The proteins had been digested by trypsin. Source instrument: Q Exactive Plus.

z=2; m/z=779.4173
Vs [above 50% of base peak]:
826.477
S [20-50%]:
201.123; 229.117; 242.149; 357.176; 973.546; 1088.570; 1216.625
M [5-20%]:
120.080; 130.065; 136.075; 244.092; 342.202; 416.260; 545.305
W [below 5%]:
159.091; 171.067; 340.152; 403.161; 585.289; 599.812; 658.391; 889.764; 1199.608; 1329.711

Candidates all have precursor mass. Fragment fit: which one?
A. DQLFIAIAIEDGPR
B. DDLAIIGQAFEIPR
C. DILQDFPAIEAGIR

Result: C, DILQDFPAIEAGIR.

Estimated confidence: very high
Matched peaks:
m/z 416.260: y4
m/z 545.305: y5
m/z 658.391: y6
m/z 826.477: y8
m/z 973.546: y9
m/z 1088.570: y10
m/z 1216.625: y11
m/z 1329.711: y12
m/z 229.117: b2
m/z 342.202: b3
m/z 585.289: b5
m/z 1199.608: y11-NH3
m/z 599.812: y11-H2O^2+
m/z 201.123: a2
m/z 242.149: int. LQ
m/z 244.092: int. QD
m/z 357.176: int. LQD
m/z 120.080: imm(F)